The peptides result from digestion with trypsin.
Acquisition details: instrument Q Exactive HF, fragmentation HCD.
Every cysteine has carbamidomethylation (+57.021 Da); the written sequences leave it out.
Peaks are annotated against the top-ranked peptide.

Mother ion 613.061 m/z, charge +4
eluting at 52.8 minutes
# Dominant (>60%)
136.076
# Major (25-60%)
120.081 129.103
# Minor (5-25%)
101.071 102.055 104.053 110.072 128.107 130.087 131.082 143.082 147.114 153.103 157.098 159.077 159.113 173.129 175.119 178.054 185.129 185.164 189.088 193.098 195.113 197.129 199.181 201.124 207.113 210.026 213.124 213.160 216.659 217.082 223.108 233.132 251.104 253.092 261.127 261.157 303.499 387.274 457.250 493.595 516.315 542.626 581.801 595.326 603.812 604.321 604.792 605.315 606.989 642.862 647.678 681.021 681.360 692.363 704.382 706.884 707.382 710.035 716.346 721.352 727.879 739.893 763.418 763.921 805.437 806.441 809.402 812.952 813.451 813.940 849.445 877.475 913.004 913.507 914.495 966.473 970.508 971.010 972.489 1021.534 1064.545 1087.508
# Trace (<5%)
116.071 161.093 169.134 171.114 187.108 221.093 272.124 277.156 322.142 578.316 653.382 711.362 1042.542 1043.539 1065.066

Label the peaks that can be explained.
136.08: immonium Y
913.51: y7
110.07: immonium H
159.08: b2
102.06: immonium E
175.12: y1
681.36: y17³⁺ M+1
710.04: y18³⁺
813.45: y13²⁺ M+1
971.01: y16²⁺ M+1
131.08: a2
457.25: y7²⁺
763.92: y12²⁺ M+1
812.95: y13²⁺
970.51: y16²⁺
877.48: y14²⁺
681.02: y17³⁺
763.42: y12²⁺
706.88: y11²⁺
913.00: y15²⁺
387.27: y3
516.32: y4
1064.55: y18²⁺
578.32: y9²⁺
322.14: b3
1043.54: y8 M+1
653.38: y5
1042.54: y8

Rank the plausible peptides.
TGYSTDAEVLEKLEPYHEIVR
How sure: 0.99
Alternative assignments: n/a

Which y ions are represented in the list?
y1, y3, y4, y5, y7, y8, y9, y11, y12, y13, y14, y15, y16, y17 and y18.

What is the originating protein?
DNA polymerase I (polA, A0ABT6TJW2, Cohnella hashimotonis), residues 576 to 596.